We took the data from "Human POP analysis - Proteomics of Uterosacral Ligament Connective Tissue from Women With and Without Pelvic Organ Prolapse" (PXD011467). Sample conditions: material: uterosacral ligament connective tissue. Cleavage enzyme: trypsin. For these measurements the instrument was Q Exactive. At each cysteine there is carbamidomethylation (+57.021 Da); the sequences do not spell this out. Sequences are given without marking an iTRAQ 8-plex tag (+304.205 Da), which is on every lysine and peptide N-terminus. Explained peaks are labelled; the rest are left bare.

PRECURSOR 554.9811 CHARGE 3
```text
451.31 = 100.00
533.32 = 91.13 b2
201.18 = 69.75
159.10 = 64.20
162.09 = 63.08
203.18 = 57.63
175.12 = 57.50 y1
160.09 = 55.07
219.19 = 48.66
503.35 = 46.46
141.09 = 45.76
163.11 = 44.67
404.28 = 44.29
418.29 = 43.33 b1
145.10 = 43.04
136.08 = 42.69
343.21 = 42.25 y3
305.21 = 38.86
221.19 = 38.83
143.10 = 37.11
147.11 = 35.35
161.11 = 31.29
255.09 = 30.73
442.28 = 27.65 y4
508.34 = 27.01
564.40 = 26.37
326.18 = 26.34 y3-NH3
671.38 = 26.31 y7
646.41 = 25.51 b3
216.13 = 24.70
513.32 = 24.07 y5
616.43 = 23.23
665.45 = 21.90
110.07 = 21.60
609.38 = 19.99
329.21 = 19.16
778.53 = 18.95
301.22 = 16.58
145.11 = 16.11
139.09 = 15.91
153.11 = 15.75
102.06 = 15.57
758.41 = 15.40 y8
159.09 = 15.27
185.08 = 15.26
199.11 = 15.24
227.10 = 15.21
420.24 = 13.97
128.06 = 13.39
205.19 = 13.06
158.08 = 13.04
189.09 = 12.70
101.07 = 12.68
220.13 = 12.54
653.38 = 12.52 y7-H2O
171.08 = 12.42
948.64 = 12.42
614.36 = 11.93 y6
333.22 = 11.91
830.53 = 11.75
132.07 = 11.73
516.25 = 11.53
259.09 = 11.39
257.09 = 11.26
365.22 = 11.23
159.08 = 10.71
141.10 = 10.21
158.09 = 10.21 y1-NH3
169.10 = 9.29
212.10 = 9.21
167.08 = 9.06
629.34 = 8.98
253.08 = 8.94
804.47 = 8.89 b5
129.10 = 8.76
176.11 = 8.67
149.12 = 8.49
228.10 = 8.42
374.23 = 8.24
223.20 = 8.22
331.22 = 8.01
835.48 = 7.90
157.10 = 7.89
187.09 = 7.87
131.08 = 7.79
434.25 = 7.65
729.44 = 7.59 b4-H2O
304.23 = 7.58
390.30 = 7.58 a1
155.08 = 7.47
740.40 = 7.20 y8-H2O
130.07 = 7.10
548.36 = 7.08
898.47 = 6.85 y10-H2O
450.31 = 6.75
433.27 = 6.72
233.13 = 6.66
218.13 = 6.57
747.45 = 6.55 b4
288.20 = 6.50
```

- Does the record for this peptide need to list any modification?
  No, none.

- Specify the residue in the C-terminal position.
  Arginine [R].

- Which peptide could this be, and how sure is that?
  LDLTGTSGTAVPAR
Conf.: 99%